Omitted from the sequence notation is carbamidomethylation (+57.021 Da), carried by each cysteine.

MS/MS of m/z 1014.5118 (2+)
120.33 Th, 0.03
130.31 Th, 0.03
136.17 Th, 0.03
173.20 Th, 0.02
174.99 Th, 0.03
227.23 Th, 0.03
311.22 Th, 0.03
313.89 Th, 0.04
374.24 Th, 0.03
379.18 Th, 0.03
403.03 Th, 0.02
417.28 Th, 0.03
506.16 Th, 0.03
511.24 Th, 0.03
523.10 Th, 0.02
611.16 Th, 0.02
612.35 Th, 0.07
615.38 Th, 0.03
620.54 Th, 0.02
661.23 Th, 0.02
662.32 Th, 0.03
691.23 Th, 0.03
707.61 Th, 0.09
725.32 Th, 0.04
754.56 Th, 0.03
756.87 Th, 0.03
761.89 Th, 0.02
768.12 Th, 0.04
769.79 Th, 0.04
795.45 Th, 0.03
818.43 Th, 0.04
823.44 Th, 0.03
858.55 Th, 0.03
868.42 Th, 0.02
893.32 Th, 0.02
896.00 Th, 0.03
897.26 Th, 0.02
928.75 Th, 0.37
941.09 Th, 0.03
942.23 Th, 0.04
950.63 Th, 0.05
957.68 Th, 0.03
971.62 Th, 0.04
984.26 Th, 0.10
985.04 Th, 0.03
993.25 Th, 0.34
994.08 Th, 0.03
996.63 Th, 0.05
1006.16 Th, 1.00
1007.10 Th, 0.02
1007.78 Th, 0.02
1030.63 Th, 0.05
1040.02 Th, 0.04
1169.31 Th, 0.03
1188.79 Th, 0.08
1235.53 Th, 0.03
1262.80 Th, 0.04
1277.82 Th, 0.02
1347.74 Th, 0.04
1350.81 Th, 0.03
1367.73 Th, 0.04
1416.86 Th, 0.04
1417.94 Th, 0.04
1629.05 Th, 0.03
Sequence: [Carbamyl]-EARPDIDVGVASNPEFLR - strong, 85%
Modifications: carbamylation on the N-terminus
Formula: C87H138N26O30
Calculated mass: 2027.0072 Da
Matched intensity: 26%
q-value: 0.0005
Observed mass: 2027.009 Da
Residues the ladder does not order: A2-R3, P4-D5, V8-G9, V10-N13, P14-R18
Matched peaks:
| m/z | ion |
|---|---|
| 1188.79 | y11 |
| 1416.86 | y13 |
| 1629.05 | y15 |
| 928.75 | y17(2+) |
| 173.20 | b1 |
| 612.35 | b5 |
| 725.32 | b6 |
| 996.63 | b9 |
| 1367.73 | b13 |
| 417.28 | y3-H2O |
| 707.61 | b6-H2O |
| 823.44 | b7-NH3 |
| 1350.81 | b13-NH3 |
| 120.33 | imm F |
| 1417.94 | y13 13C |

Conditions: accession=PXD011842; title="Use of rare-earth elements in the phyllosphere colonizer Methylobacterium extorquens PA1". Organism: Methylorubrum extorquens PA1. Sample details: strain: PA1; material: bacterial cells. The digest was prepared with trypsin. Spectra were recorded on Orbitrap Fusion using HCD fragmentation. Expect fragment mass errors of up to 0.5 m/z.